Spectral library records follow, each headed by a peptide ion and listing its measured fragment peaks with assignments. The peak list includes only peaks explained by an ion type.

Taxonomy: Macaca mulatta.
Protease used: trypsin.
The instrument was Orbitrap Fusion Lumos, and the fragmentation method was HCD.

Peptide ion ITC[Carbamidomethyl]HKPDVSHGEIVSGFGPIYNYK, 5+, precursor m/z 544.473
183.149   23 "int(PI-CO)"
187.144   5 "a2"
211.144   8 "int(PI)"
250.118   5 "int(YN-CO)"
268.165   4 "int(GPI)"
278.115   9 "int(YN)"
310.176   16 "y2"
391.198   5 "int(IYN)"
399.214   77 "y6++"
407.192   5 "y3-NH3"
424.220   18 "y3"
427.725   12 "y7++"
454.548   24 "b12+++"
492.243   27 "b13+++"
512.232   4 "b4"
525.265   9 "b14+++"
554.271   7 "b15+++"
570.256   5 "y4-NH3"
573.284   20 "y10++"
587.284   100 "y4"
640.324   8 "b5"
641.319   6 "b18+++"
672.314   5 "b12-H2O++"
681.319   63 "b12++"
700.368   59 "y5"
728.857   4 "b13-H2O++"
737.860   47 "b13++"
778.386   4 "b14-H2O++"
787.393   27 "b14++"
797.420   38 "y6"
821.905   11 "b15-H2O++"
830.914   8 "b15++"
831.412   10 "b15++ 13C"
850.416   38 "b16-H2O++"
854.440   22 "y7"
859.421   74 "b16++"
961.461   5 "b18++"
Probability correct: 99%

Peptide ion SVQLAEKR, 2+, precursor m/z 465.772
101.071   23 "imm(Q)"
159.113   100 "a2"
175.119   18 "y1"
187.108   28 "b2"
303.215   28 "y2"
315.167   27 "b3"
363.717   29 "y6-H2O++"
364.211   55 "y6-NH3++"
372.723   11 "y6++"
432.257   12 "y3"
503.295   48 "y4"
616.379   72 "y5"
727.411   16 "y6-NH3"
744.437   90 "y6"
Probability correct: 99%